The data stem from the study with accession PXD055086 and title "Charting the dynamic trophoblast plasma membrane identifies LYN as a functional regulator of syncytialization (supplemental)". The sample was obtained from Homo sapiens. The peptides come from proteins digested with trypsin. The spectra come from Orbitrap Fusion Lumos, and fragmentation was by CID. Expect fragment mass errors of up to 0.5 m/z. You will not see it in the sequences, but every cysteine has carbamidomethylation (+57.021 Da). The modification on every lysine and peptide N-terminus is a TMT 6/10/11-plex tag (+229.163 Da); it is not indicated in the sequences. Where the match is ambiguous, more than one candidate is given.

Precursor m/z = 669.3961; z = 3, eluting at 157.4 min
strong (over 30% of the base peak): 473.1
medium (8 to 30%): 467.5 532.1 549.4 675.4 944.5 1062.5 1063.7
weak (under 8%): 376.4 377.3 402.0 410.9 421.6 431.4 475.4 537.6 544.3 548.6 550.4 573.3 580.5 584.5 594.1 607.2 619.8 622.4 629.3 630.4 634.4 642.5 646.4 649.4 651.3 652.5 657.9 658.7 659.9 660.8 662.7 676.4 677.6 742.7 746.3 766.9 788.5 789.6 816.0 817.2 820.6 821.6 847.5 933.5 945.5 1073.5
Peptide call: GAYLSVLEPPQFVK
P(correct): 0.99
Modifications: only the fixed ones
Monoisotopic mass: 2005.1654 Da
Mass error: +0.5 ppm
Share of listed intensity explained: 65%
Bond coverage: 7 of 13
Protein: Protein sidekick-2 (SDK2, Q58EX2)
Position in protein: 299-312
Species: Homo sapiens
Observed mass: 2005.166 Da
Marked peaks: 376.4 = y1, 377.3 = y1 isotope, 467.5 = b7++, 473.1 = y6++, 475.4 = y2, 532.1 = b8++, 537.6 = y7++, 580.5 = b9++, 622.4 = y3, 820.6 = b6, 821.6 = b6 isotope, 944.5 = y6, 945.5 = y6 isotope, 1062.5 = b8, 1063.7 = b8 isotope